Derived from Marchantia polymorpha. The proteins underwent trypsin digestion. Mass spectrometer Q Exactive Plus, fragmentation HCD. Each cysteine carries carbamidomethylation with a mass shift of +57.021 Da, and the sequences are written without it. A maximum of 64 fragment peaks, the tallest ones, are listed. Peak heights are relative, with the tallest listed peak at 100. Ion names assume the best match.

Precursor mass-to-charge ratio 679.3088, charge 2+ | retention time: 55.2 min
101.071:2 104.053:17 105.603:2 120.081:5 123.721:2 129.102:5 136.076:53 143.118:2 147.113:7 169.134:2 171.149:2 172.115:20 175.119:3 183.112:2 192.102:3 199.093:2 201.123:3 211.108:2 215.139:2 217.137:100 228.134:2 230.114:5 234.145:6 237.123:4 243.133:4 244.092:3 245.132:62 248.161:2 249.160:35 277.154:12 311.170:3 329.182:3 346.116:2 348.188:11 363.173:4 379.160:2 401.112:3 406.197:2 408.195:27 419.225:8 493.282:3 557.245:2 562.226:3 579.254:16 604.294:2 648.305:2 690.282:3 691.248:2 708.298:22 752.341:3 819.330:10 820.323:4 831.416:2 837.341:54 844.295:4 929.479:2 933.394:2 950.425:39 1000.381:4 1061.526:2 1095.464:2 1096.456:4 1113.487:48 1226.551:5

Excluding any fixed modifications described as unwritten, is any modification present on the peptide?
Nope.

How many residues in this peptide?
11 residues.

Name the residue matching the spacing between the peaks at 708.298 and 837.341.
Delta = 129.043; match: glutamate (E) (residue mass 129.043).

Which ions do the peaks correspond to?
imm. M (104.053), y1-H2O (129.102), imm. Y (136.076), y1 (147.113), int. IE-CO (215.139), a2 (217.137), y2 (234.145), int. IE (243.133), b2 (245.132), int. LY-CO (249.160), int. LY (277.154), int. CAN (346.116), y3 (348.188), int. YIE (406.197), b3 (408.195), y4 (419.225), y9++ (557.245), y5-NH3 (562.226), y5 (579.254), y6-H2O (690.282), y6 (708.298), y7-H2O (819.330), y7 (837.341), y8-NH3 (933.394), y8 (950.425), y9-NH3 (1096.456), y9 (1113.487)

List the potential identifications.
MLYIEECANSK (prob. 99%)

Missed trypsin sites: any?
None were missed.